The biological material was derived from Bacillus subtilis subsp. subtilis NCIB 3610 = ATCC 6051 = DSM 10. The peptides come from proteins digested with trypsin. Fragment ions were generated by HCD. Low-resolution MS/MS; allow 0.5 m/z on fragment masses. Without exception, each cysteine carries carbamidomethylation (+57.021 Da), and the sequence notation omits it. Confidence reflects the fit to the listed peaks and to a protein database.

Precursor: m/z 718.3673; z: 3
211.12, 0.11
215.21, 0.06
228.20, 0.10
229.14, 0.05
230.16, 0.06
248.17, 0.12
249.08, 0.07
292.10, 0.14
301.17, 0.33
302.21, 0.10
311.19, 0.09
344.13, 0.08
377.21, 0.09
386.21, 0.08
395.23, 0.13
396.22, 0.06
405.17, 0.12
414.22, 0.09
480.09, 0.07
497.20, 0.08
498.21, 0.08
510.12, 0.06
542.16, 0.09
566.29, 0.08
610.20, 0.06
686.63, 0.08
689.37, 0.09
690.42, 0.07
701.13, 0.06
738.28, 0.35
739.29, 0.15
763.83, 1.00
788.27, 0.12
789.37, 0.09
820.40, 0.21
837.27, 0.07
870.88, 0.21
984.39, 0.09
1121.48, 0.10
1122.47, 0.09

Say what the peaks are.
230.16: y2-H2O; 248.17: y2; 301.17: b3; 377.21: y3-H2O; 386.21: a4; 395.23: y3; 414.22: b4; 497.20: b5-H2O; 510.12: y4; 610.20: b6-H2O; 686.63: y11++; 738.28: y6; 739.29: y6 isotope; 763.83: y13++; 820.40: y7-NH3 or y14++; 837.27: y7; 870.88: y15++ or b16-H2O++; 984.39: y8; 1121.48: y9; 1122.47: y9 isotope

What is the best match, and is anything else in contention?
- DANLTIPGHLHFVPMDFTK 99%

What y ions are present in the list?
y2, y3, y4, y6, y7, y8, y9, y11 and y13.

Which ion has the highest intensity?
m/z 763.83: y13++, the last 13 residues (PGHLHFVPMDFTK), charge 2+.

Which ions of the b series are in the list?
b3 and b4.

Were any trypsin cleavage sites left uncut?
The peptide contains none.